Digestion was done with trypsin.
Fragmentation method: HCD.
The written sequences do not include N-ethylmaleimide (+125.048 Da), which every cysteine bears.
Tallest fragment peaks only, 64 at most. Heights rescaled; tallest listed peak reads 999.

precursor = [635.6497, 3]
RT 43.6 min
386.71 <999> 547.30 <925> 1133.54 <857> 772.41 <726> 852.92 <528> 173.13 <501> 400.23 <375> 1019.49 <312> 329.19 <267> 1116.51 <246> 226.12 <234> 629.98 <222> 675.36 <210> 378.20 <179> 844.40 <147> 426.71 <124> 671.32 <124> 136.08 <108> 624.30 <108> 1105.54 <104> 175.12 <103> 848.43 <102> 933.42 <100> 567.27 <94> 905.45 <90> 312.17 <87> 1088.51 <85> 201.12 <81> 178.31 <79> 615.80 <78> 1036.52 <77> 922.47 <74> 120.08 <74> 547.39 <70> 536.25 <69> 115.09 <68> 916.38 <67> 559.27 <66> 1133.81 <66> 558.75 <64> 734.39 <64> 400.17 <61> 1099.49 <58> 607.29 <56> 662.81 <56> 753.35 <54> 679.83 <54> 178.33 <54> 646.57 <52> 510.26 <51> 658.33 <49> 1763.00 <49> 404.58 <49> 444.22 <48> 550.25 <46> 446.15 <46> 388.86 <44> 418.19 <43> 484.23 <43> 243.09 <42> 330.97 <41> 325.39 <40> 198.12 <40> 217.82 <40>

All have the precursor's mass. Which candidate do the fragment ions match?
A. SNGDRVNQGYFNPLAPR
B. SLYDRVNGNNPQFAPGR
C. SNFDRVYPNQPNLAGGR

B
Matches (b and y ions) = 1 for A, 19 for B and 1 for C.

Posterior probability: 0.99
Fragment ions: {"y1": 175.12, "y3": 329.19, "y4": 400.23, "y5": 547.30, "y6": 675.36, "y7": 772.41, "y7^2": 386.71, "y15^2": 852.92, "b2": 201.12, "b6": 734.39, "b7": 848.43, "b8": 905.45, "b9": 1019.49, "b9^2": 510.26, "b10": 1133.54, "b10^2": 567.27, "b11^2": 615.80, "b12^2": 679.83, "b13^2": 753.35, "y3-17": 312.17, "y6-17": 658.33, "y7-17^2": 378.20, "y15-17^2": 844.40, "b8-18^2": 444.22, "b10-17": 1116.51, "b10-17^2": 558.75, "b11-17^2": 607.29, "b12-17^2": 671.32, "a2": 173.13, "a10": 1105.54, "prec-17^3": 629.98, "int(PQ-28)": 198.12, "int(PQ)": 226.12, "F immonium": 120.08, "Y immonium": 136.08}